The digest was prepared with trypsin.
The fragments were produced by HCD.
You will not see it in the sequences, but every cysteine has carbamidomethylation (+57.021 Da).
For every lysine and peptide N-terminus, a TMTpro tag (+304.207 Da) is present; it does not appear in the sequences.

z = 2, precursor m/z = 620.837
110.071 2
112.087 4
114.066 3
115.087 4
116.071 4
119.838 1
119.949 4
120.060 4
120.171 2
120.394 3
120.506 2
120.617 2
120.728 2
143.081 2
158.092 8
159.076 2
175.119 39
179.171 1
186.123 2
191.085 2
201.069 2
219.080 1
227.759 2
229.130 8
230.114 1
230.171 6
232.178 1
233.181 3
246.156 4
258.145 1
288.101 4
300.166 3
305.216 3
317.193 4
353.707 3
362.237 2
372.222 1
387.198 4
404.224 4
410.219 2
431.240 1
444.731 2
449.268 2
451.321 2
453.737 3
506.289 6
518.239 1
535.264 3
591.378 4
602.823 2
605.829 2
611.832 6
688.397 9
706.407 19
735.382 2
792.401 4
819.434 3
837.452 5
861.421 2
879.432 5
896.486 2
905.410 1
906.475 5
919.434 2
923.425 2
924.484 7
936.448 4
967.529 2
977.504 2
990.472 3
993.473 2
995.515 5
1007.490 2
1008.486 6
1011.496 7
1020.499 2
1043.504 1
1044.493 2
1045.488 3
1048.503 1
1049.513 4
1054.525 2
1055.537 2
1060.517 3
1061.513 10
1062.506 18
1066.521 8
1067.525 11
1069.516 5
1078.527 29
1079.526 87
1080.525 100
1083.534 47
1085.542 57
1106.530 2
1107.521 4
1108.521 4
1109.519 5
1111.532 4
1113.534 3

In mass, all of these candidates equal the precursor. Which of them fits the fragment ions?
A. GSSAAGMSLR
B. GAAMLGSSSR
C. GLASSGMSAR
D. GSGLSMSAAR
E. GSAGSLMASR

D
Ion matches (b and y): 6 for A, 3 for B, 5 for C, 15 for D and 5 for E.

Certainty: 99%
Fragment assignments: 112.087 R-NH3 immonium, 158.092 y1-NH3, 175.119 y1, 229.130 y2-NH3, 230.114 internal SAA, 246.156 y2, 258.145 internal SGL, 300.166 y3-NH3, 305.216 whole tag, 317.193 y3, 362.237 b1, 387.198 y4-NH3, 404.224 y4, 449.268 b2, 506.289 b3, 518.239 y5-NH3, 535.264 y5, 611.832 parent-H2O(2+), 688.397 b5-H2O, 706.407 b5, 735.382 y7, 792.401 y8, 819.434 b6-H2O, 837.452 b6, 861.421 y9-H2O, 879.432 y9, 896.486 a7, 906.475 b7-H2O, 924.484 b7, 977.504 b8-H2O, 995.515 b8